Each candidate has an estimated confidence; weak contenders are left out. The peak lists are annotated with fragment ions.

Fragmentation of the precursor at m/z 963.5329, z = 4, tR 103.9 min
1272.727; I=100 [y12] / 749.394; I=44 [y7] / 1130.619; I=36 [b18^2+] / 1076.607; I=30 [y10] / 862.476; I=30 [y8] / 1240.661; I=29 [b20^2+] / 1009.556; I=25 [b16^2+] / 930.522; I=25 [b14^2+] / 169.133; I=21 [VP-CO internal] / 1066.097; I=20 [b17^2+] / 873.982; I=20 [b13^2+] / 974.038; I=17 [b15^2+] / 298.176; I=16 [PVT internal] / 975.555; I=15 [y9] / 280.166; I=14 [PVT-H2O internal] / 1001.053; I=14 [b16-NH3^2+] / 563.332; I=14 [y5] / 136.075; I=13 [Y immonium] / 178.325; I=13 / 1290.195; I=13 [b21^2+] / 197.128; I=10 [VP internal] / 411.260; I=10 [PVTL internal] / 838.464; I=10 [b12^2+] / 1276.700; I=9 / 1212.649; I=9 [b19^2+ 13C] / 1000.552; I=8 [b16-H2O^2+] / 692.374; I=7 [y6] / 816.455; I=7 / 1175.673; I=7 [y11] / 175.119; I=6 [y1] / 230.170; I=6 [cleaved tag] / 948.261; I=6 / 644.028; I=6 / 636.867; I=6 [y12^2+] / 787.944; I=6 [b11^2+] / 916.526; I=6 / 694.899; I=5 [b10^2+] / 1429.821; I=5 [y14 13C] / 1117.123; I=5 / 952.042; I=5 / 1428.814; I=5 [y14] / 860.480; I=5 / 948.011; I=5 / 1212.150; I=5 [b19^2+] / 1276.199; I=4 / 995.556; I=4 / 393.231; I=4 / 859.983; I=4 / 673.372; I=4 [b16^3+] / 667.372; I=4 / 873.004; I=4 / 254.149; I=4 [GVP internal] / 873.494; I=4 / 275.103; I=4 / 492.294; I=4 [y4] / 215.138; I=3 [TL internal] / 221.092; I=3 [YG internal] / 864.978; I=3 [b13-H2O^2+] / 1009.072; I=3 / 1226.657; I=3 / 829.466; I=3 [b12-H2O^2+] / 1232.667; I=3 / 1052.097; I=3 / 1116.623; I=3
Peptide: DSAGQK(tmt)GTGK(tmt)WTAISALEYGVPVTLIGEAVFAR (confidence 0.99)
Intensity explained: 85%
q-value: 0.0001
From protein: 6-phosphogluconate dehydrogenase, decarboxylating (PGD, P52209)
Observed mass: 3850.102 Da

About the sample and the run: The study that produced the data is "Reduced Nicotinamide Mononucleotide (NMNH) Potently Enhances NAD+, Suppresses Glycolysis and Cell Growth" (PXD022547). Sample: Homo sapiens. Sample conditions: material: cultured cells. Digestion protease: trypsin. Instrument and fragmentation method: Orbitrap Fusion Lumos, HCD.